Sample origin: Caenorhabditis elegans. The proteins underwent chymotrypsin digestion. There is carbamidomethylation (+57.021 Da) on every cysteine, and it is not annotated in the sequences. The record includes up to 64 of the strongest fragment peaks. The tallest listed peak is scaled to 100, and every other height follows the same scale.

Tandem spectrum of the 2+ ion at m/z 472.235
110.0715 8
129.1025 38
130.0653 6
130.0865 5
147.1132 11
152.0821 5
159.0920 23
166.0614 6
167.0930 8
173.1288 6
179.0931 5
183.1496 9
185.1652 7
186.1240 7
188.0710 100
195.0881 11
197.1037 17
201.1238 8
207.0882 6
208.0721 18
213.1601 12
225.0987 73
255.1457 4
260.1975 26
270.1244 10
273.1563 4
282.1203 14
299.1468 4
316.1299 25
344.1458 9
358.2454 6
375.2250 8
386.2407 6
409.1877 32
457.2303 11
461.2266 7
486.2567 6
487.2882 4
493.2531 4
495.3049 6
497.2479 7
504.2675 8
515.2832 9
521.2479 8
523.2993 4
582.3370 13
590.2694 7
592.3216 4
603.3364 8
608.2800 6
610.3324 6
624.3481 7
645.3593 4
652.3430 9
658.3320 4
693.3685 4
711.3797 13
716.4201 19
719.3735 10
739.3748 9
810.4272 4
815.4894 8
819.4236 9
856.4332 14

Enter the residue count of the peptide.
8 residues.

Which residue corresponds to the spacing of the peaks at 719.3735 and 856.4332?
A difference of 137.0597 is observed; it matches histidine (H), residue mass 137.0589.

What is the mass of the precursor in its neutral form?
By the relation M = (m/z − 1.00728) × 2, M is 942.455 Da.

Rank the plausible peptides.
SHGKSLEW
ID confidence: very high

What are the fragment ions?
m/z 719.3735: y6
m/z 856.4332: y7
m/z 225.0987: b2
m/z 282.1203: b3
m/z 497.2479: b5
m/z 610.3324: b6
m/z 739.3748: b7
m/z 316.1299: y2-H2O
m/z 207.0882: b2-H2O
m/z 592.3216: b6-H2O
m/z 197.1037: a2
m/z 582.3370: a6
m/z 711.3797: a7
m/z 255.1457: GKS-H2O internal
m/z 273.1563: GKS internal
m/z 386.2407: GKSL internal
m/z 110.0715: imm(H)
m/z 159.0920: imm(W)

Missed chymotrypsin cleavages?
The chain stayed uncut after L6, which makes 1.

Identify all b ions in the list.
b2, b3, b5, b6 and b7.

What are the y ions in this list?
y6 and y7.